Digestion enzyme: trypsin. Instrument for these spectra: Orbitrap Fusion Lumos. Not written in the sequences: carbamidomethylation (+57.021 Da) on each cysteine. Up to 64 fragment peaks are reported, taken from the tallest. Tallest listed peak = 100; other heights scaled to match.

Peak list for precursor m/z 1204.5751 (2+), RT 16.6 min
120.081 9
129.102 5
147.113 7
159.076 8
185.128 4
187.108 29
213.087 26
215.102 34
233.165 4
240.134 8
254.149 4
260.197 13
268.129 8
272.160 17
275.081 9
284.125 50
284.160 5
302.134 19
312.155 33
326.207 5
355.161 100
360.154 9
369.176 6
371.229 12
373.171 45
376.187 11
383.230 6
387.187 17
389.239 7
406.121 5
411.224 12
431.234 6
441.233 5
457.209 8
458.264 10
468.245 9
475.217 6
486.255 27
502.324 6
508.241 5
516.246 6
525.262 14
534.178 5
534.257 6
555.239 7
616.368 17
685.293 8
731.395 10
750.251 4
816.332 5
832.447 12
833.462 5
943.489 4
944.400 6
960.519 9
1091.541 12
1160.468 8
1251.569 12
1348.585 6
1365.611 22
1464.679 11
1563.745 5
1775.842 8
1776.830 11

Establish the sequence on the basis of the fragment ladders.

From precursor m/z 1204.5751 and charge 2+, the neutral mass comes to 2407.136 Da.

Series: y; read from: C-terminus; start: water plus a proton (19.018):
y1 147.113: +128.095 = K
y2 260.197: +113.084 = L/I
y3 389.239: +129.042 = E
y4 502.324: +113.085 = L/I
y5 616.368: +114.044 = N
y6 731.395: +115.027 = D
y7 832.447: +101.052 = T
y9 1091.541: +259.094 = maybe C(+57.02) + V, or M + Q; order not shown
y10 1251.569: +160.028 = C(+57.02)
y11 1365.611: +114.042 = N
y12 1464.679: +99.068 = V
y13 1563.745: +99.066 = V
y15 1775.842: +212.097 = maybe D + P; order not shown
Step from the last y ion to MH+: 632.30 = a gap (residues unknown)

Series: b; read from: N-terminus; start: a proton (1.007):
b2 215.102: +214.095 = maybe D + V; order not shown
b3 302.134: +87.032 = S
b4 373.171: +71.037 = A
b5 486.255: +113.084 = L/I

Joining the ladders at b 486.255 and y 1775.842: 147.05 = F

Combined: (214.095 Da)SALF(212.097 Da)VVNC(259.094 Da)TDNLELK. These steps give only the mass of each gap. L stands for leucine or isoleucine, which have the same mass.

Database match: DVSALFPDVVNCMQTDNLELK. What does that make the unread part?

214.095 = DV (calculated 214.095)
212.097 = PD (calculated 212.080)
259.094 = MQ (calculated 259.099)
Total: 2407.140 Da calculated, 2407.136 Da from the precursor.

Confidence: firm, 99%
Fragment assignments:
120.081,F immonium
129.102,y1-H2O
147.113,y1
159.076,internal SA
185.128,internal AL
187.108,a2
213.087,internal PD
215.102,b2
254.149,internal SAL-H2O
260.197,y2
272.160,internal SAL
275.081,internal NC
284.125,b3-H2O
302.134,b3
312.155,internal PDV
355.161,b4-H2O
360.154,internal FPD
371.229,y3-H2O
373.171,b4
389.239,y3
406.121,internal NCM
411.224,internal PDVV
458.264,a5
468.245,b5-H2O
486.255,b5
502.324,y4
534.178,internal NCMQ
616.368,y5
685.293,internal PDVVNC
731.395,y6
832.447,y7
1091.541,y9
1251.569,y10
1348.585,y11-NH3
1365.611,y11
1464.679,y12
1563.745,y13
1775.842,y15